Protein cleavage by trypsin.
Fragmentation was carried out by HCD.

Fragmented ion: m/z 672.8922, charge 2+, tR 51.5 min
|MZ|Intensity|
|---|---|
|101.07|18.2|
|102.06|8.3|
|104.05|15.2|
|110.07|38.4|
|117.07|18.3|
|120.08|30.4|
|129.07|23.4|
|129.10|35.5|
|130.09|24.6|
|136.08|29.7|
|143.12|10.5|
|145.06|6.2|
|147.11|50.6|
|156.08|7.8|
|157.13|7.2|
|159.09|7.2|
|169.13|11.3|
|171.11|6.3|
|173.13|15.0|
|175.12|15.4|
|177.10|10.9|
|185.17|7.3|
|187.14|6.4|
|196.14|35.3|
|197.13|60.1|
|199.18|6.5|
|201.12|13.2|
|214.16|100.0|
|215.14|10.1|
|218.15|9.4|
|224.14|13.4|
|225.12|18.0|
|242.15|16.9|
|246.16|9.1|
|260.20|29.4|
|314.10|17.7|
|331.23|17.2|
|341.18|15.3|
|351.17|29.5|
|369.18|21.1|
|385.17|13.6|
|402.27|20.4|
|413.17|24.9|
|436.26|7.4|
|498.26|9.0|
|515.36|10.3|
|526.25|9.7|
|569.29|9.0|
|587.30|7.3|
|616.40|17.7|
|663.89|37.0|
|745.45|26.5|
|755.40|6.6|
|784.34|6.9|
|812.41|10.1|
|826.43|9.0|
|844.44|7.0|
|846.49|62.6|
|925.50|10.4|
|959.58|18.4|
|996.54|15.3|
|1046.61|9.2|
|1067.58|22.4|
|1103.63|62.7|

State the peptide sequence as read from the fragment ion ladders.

Given a precursor m/z of 672.8922 and a charge of 2+, the neutral mass equals 1343.770 Da.

For the y series, read from the C-terminus and start from water plus a proton (19.018):
y1 147.11: +128.09 = K
y2 260.20: +113.09 = L/I
y3 331.23: +71.03 = A
y4 402.27: +71.04 = A
y5 515.36: +113.09 = L/I
y6 616.40: +101.04 = T
y7 745.45: +129.05 = E
y8 846.49: +101.04 = T
y9 959.58: +113.09 = L/I
y10 1046.61: +87.03 = S
y11 1103.63: +57.02 = G
Delta (MH+ - last y): 241.15 = a gap that could be L/I + Q

What the steps support is [241.15 Da]GSLTETLAALK; they leave the rest open. Each L may be isoleucine.

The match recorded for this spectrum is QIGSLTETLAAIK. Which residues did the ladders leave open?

QI accounts for the 241.15 gap (calc. 241.143).
Calculated mass 1343.766 Da; observed 1343.770 Da.

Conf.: confident
Marked peaks:
ion	m/z
a1	101.07
immonium E	102.06
int(GS-CO)	117.07
y1-H2O	129.10
y1-NH3	130.09
int(IG-CO)	143.12
int(GS)	145.06
y1	147.11
int(IG)	171.11
int(SL-CO)	173.13
int(LT-CO)	187.14
int(LT-H2O)	197.13
int(SL)	201.12
a2	214.16
int(LT)	215.14
b2-H2O	224.14
b2-NH3	225.12
b2	242.15
y2	260.20
y3	331.23
b4-NH3	369.18
y4	402.27
y5	515.36
y6	616.40
parent-H2O++	663.89
y7	745.45
b8-H2O	812.41
y8	846.49
b9-H2O	925.50
y9	959.58
b10-H2O	996.54
y10	1046.61
b11-H2O	1067.58
y11	1103.63